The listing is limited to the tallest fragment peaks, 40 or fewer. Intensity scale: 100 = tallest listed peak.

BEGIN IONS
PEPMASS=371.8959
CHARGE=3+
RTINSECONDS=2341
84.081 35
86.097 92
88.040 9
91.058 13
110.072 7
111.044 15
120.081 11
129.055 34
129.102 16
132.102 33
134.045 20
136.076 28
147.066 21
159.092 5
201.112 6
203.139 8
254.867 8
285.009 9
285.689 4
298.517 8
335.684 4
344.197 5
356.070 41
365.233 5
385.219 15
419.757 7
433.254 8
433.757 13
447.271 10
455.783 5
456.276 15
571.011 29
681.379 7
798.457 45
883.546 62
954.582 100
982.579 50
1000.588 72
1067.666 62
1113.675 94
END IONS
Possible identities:
1. RVEERKIAL, 0.99
PTMs: none; Explained intensity: 50%; Protein's organism: Homo sapiens; Precursor neutral mass: 1112.666 Da
Identified fragments: K-NH3 immonium at 84.081, L/I immonium at 86.097, b2-NH3++ at 120.081, y1 at 132.102, y2 at 203.139, b5++ at 335.684, y6++ at 365.233, b3 at 385.219, b7-H2O++ at 447.271, b7++ at 456.276, b6 at 798.457, a8 at 954.582, b8 at 982.579, prec at 1113.675

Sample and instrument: Species: Homo sapiens. Sample details: extract: MHC class I immunoprecipitated peptides. Prep note: protease digestion skipped. MS instrument: orbitrap.